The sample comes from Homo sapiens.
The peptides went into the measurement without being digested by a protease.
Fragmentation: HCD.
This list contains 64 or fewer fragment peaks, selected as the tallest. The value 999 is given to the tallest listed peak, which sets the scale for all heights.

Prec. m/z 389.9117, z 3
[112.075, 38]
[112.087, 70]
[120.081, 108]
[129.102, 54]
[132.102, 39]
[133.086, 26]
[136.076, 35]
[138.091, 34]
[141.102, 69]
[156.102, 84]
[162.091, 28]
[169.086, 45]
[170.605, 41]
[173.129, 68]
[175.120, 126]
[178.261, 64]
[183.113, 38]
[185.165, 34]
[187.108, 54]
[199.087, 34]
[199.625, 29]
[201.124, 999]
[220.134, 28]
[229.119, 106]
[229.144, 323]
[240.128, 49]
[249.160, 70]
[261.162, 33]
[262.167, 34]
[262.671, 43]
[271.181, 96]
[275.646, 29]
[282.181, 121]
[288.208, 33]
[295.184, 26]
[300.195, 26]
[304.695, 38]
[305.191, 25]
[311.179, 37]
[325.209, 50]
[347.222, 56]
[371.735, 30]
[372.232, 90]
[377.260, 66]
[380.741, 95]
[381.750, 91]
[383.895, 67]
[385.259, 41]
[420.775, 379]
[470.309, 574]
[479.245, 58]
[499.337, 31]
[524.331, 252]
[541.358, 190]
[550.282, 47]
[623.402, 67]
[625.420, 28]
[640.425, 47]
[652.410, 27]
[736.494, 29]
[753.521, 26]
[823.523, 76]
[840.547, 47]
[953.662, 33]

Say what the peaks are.
immonium R-17	112.087
y1	175.120
internal VS	187.108
a2	201.124
b2	229.119
y4-17^2	262.671
y4^2	271.181
y2	288.208
a3	300.195
y6^2	377.260
y7^2	420.775
y8^2	470.309
y4-17	524.331
y4	541.358
y5-17	623.402
y5	640.425
y6-17	736.494
y6	753.521
y7-17	823.523
y7	840.547

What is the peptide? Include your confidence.
DIVSLVPRLR
Confidence: confident, 99%
Next best: none found

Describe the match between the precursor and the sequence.
Calculation gives m/z 389.9118, hence an error of -0.2 ppm.

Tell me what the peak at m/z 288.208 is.
What appears at m/z 288.208 is y2, namely the last 2 residues (LR), charge 1+.

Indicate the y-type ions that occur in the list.
y1, y2, y4, y5, y6, y7 and y8.